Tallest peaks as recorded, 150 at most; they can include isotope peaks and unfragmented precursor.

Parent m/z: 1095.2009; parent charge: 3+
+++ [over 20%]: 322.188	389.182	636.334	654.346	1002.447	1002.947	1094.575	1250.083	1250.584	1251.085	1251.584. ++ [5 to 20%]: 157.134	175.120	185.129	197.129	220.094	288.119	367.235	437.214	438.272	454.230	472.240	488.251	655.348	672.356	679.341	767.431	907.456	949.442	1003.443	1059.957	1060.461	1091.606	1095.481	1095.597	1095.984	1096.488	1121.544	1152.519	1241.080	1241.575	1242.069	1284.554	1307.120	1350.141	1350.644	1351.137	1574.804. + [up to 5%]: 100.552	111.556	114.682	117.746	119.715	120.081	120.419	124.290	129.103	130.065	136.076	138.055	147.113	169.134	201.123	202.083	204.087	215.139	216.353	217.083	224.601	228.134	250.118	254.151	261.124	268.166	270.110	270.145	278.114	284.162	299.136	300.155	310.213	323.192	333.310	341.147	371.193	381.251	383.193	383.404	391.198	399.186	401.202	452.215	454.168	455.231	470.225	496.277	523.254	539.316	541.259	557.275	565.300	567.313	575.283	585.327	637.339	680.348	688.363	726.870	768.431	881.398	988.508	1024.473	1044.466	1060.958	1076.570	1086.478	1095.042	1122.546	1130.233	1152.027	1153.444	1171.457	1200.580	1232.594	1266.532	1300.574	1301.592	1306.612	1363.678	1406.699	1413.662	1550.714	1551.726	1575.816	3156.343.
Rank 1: AIADTLSIPVIAN[+0.9840]GGSHDHIQQYSDIEDFR (prob. 99%)
Molecular formula: C143H219N39O50
Precursor error: +0.5 ppm
Matched intensity: 66%
Bond coverage: 18 of 29
Protein: tRNA-dihydrouridine(20) synthase [NAD(P)+]-like (DUS2, Q9NX74)
Residues: 202-231
Measured neutral mass: 3282.581 Da
Order not shown by the fragments: A1-I2, A3-D4, P9-V10, I11-A12, G14-D18, S24-D25, I26-E27
Peak annotations: {"1250.584": "y22++ isotope", "1250.083": "y22++", "1251.085": "y22++ 2nd isotope", "322.188": "y2", "1002.947": "y17++ isotope", "1002.447": "y17++", "1251.584": "y22++ 3rd isotope", "654.346": "b7-H2O", "1350.644": "y24++ isotope", "185.129": "b2", "157.134": "a2", "472.240": "b5", "175.120": "y1", "1059.957": "y18++", "1241.575": "y22-H2O++ isotope", "679.341": "y5", "1351.137": "y24++ 2nd isotope", "1060.461": "y18++ isotope", "1350.141": "y24++", "454.230": "b5-H2O", "1307.120": "y23++ isotope", "1242.069": "y22-H2O++ 2nd isotope", "655.348": "b7-H2O isotope", "197.129": "int PV", "672.356": "b7", "1003.443": "y17++ 2nd isotope", "767.431": "b8-H2O", "1241.080": "y22-H2O++", "288.119": "int ADT", "437.214": "y3", "1300.574": "y10", "567.313": "b6-H2O", "1060.958": "y18++ 2nd isotope", "323.192": "y2 isotope", "881.398": "y7", "136.076": "Y immonium", "1551.726": "y12 isotope", "1306.612": "y23++", "1086.478": "y19-H2O++", "310.213": "int IPV", "401.202": "int IADT", "1550.714": "y12", "371.193": "b4", "1413.662": "y11", "120.081": "F immonium", "1044.466": "y8", "215.139": "int TL", "1152.027": "y20++", "201.123": "int LS", "270.110": "int ADT-H2O", "585.327": "b6", "496.277": "int PVIAN[+0.9840]", "768.431": "b8-H2O isotope", "1406.699": "y25++", "381.251": "int PVIA", "169.134": "int PV-CO", "680.348": "y5 isotope", "217.083": "int DT", "300.155": "int IAD", "455.231": "b5-H2O isotope", "202.083": "int GGS"}

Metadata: Species of origin: Homo sapiens. Sample conditions: material: bladder tissue; method: LC-MS/MS, Q Exactive HF. The digest was prepared with trypsin. Fragmentation by HCD.